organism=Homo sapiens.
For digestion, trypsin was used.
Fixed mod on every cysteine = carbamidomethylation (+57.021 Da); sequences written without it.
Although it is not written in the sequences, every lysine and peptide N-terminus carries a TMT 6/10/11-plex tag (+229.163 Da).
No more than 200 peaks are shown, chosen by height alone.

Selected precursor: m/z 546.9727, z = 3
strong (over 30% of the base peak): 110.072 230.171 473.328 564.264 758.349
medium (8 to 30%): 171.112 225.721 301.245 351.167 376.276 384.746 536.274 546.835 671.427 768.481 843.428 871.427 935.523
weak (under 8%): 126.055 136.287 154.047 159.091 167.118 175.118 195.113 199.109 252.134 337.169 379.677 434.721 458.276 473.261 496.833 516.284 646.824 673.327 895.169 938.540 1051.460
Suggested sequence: SSCHGLPPTPK
Confidence in the match: confident
Formula: C66[13C]8H121N17[15N]2O20S; Mass error: -0.1 ppm; Share of listed intensity explained: 71%; Backbone bonds with an ion: 7 of 10; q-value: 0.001; Protein: Mitogen-activated protein kinase kinase kinase kinase 2 (MAP4K2, Q12851); Protein's organism: Homo sapiens; Precursor neutral mass: 1637.896 Da
Peak annotations: y1 (376.276), y2 (473.328), y4 (671.427), y5 (768.481), y5^2 (384.746), b3 (564.264), b4^2 (351.167), b5 (758.349), b5^2 (379.677), b6 (871.427), a3 (536.274), int(PP-CO) (167.118), int(GL) (171.112), int(PP) (195.113), int(PT) (199.109), H immonium (110.072), tag ion (230.171)